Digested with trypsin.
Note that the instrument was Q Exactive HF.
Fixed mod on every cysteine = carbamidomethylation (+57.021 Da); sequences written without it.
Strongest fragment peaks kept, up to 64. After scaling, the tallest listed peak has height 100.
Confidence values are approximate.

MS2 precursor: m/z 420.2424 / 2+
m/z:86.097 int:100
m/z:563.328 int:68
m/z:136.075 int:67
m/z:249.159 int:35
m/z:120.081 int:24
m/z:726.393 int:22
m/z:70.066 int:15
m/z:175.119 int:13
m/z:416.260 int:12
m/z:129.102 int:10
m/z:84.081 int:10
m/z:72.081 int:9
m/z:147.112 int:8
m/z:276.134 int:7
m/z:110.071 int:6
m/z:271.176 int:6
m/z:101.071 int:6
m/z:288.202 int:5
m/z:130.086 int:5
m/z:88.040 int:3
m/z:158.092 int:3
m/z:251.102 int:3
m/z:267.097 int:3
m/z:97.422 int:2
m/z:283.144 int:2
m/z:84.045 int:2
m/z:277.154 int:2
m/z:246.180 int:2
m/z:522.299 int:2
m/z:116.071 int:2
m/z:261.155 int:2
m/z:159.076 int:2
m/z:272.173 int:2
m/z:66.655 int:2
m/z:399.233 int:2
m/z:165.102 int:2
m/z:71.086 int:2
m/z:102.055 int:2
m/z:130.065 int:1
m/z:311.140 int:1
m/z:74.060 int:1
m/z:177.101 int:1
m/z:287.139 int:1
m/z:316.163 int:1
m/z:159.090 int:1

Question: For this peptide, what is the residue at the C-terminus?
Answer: R = arginine.

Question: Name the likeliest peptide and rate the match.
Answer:
- LFYAGLR [high]

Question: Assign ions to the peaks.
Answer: y1+ 175.119, y2+ 288.202, y4+ 416.260, y6+ 726.393, b2+ 261.155, y1-NH3+ 158.092, y2-NH3+ 271.176, y4-NH3+ 399.233, int. FY-CO 283.144, int. FY 311.140, immonium L/I 86.097, immonium F 120.081, immonium Y 136.075

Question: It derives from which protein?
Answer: Glycerophosphodiester phosphodiesterase domain-containing protein 4 (Gdpd4, Q3TT99), residues 484 to 490.

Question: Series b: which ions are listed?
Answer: b2.

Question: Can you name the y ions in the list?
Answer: y1, y2, y4 and y6.

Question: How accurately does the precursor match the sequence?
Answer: m/z calculated: 420.2423. Resulting error: +0.1 ppm.